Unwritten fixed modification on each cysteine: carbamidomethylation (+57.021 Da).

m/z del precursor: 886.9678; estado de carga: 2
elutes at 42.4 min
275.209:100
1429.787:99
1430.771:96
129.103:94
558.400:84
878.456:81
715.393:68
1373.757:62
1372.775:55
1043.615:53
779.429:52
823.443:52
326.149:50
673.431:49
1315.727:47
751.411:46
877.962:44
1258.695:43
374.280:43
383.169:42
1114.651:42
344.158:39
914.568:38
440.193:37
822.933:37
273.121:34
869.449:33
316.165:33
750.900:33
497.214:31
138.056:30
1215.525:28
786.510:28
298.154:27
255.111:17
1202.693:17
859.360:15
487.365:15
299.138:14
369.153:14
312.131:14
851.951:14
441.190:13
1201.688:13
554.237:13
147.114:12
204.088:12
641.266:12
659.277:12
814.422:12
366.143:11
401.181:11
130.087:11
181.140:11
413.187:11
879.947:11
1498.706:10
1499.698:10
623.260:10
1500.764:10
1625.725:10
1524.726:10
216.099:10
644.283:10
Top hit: AGSGAGGGGSAEQLDALVKK
Assignment confidence: 0.99
Share of listed intensity explained: 75% | Cleavages seen: 18 of 19 | Source protein: Glutaredoxin-related protein 5, mitochondrial (GLRX5, Q86SX6) | Protein positions: 32-51 | Taxon: Homo sapiens | Stretches of unproven order: A1-G2
Labelled peaks: y1-H2O at 129.103 | y1-NH3 at 130.087 | y1 at 147.114 | b3 at 216.099 | b4-H2O at 255.111 | b4 at 273.121 | y2 at 275.209 | a5 at 316.165 | b5-H2O at 326.149 | b5 at 344.158 | y3 at 374.280 | b6-H2O at 383.169 | b6 at 401.181 | b7-H2O at 440.193 | y4 at 487.365 | b8-H2O at 497.214 | b9-H2O at 554.237 | y5 at 558.400 | b10-H2O at 641.266 | b10 at 659.277 | y6 at 673.431 | y15^2 at 715.393 | y16^2 at 750.900 | y17^2 at 779.429 | y7 at 786.510 | y18-NH3^2 at 814.422 | y18^2 at 822.933 | y18^2+i at 823.443 | b12 at 859.360 | precursor-H2O^2 at 877.962 | precursor-NH3^2 at 878.456 | y8 at 914.568 | y9 at 1043.615 | y10 at 1114.651 | y11 at 1201.688 | y11+i at 1202.693 | b15 at 1215.525 | y12 at 1258.695 | y13 at 1315.727 | y15 at 1429.787 | b18 at 1498.706 | b18+i at 1499.698

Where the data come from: The sample was taken from Homo sapiens. Recorded for this sample: extract: whole proteome; method: triplex SILAC (light/medium/heavy), basic reversed-phase fractionation, Q Exactive; silac mix: light DMSO, medium lenalidomide 1 uM, heavy lenalidomide 10 uM; fraction: 20. MS/MS fragmentation: HCD.